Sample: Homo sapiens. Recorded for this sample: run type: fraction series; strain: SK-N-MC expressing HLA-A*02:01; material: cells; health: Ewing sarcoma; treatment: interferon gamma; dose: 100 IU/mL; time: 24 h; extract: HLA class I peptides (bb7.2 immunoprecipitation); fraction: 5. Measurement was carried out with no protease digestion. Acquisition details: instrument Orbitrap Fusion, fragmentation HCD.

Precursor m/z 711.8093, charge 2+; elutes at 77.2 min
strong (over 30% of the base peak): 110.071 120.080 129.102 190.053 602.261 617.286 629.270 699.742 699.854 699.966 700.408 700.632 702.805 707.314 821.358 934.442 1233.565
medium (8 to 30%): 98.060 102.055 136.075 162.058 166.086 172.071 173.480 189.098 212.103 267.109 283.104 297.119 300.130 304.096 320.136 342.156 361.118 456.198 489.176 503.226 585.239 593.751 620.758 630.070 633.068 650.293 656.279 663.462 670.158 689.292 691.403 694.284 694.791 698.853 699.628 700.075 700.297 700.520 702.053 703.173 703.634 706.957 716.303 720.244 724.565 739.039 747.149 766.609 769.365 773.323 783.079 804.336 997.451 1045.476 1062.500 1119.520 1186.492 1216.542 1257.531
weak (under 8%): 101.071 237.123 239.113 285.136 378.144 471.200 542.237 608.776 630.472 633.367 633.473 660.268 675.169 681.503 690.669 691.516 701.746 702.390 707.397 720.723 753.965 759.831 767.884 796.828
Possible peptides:
* [Acetyl]-M[Oxidation]NGQLNGFHEAF	0.99
Calculated mass: 1421.6034 Da
Mass error: +0.5 ppm
Share of listed intensity explained: 52%
Backbone bonds with an ion: 10 of 11
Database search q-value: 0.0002
Protein match: S-adenosylmethionine synthase isoform type-2 (MAT2A, P31153)
Neutral mass: 1421.604 Da
Residues the ladder does not order: H9-E10
Ions assigned: 101.071 imm(Q), 102.055 imm(E), 110.071 imm(H), 120.080 imm(F), 162.058 a1, 166.086 y1, 172.071 int(NG), 190.053 b1, 237.123 y2, 239.113 int(HE-CO), 267.109 int(HE), 285.136 int(FH), 297.119 b3-CH4SO, 300.130 int(NGQ), 304.096 b2, 342.156 int(GFH), 361.118 b3, 456.198 int(NGFH), 471.200 int(GFHE), 489.176 b4, 503.226 y4, 585.239 b5-NH3, 593.751 b10²⁺, 602.261 b5, 608.776 y11-NH3²⁺, 617.286 y11²⁺, 620.758 b11-NH3²⁺, 629.270 b11²⁺, 650.293 y5, 702.805 prec-H2O²⁺, 707.314 y6, 716.303 b6, 773.323 b7, 804.336 y7-NH3, 821.358 y7, 934.442 y8, 1045.476 y9-NH3, 1062.500 y9, 1119.520 y10, 1186.492 b10, 1216.542 y11-NH3, 1233.565 y11, 1257.531 b11